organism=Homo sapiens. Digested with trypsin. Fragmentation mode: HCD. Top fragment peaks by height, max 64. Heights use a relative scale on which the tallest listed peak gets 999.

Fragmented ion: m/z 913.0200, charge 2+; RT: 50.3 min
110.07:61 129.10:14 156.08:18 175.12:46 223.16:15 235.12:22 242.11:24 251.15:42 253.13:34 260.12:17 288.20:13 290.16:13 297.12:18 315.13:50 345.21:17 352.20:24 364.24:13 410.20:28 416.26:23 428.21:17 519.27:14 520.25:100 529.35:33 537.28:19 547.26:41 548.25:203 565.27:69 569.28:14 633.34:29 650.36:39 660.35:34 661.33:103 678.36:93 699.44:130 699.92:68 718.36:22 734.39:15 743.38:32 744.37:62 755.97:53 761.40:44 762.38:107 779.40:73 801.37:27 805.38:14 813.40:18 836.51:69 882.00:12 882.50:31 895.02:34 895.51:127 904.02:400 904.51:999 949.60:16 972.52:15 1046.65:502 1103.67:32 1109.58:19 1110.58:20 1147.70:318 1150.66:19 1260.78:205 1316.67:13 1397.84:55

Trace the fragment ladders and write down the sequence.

The precursor sits at m/z 913.0200 with charge 2+, so the neutral mass is 1824.025 Da.

y series from the C-terminal end, starting value H2O + H+ (19.018):
y1 175.12: +156.10 = R
y2 288.20: +113.08 = L/I
y3 416.26: +128.06 = Q
y4 529.35: +113.09 = L/I
y? 836.51: +307.16 = an unresolved gap
y? 949.60: +113.09 = L/I
y? 1046.65: +97.05 = P
y? 1147.70: +101.05 = T
y? 1260.78: +113.08 = L/I
y? 1397.84: +137.06 = H
Final y -> MH+: 427.19 = an unresolved gap

We read the b series from the N-terminus, starting from a proton (1.007):
b? 315.13: +314.12 = a gap that fits Q + W (order open)
b? 428.21: +113.08 = L/I
b? 565.27: +137.06 = H
b? 678.36: +113.09 = L/I
b? 779.40: +101.04 = T

Together the steps give {314.12}LHLTPL{307.16}LQLR, with each open stretch written as its mass. Each L may be isoleucine.

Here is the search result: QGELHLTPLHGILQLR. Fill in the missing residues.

- QGE: calculated 314.123, observed 314.12
- HGI: calculated 307.164, observed 307.16
Whole peptide: calculated 1824.037 Da, measured 1824.025.

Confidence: 0.90
Explained peaks:
110.07 imm. H
175.12 y1
223.16 int. LH-28
251.15 int. LH
288.20 y2
297.12 b3-18
315.13 b3
352.20 int. HLT
364.24 int. LHL
410.20 b4-18
416.26 y3
428.21 b4
529.35 y4
537.28 a5
547.26 b5-18
548.25 b5-17
565.27 b5
650.36 a6
660.35 b6-18
661.33 b6-17
678.36 b6
755.97 y13^2+
761.40 b7-18
762.38 b7-17
779.40 b7
836.51 y7
904.02 precursor-18^2+
904.51 precursor-17^2+
949.60 y8
972.52 b9-17
1046.65 y9
1109.58 b10-17
1147.70 y10
1260.78 y11
1397.84 y12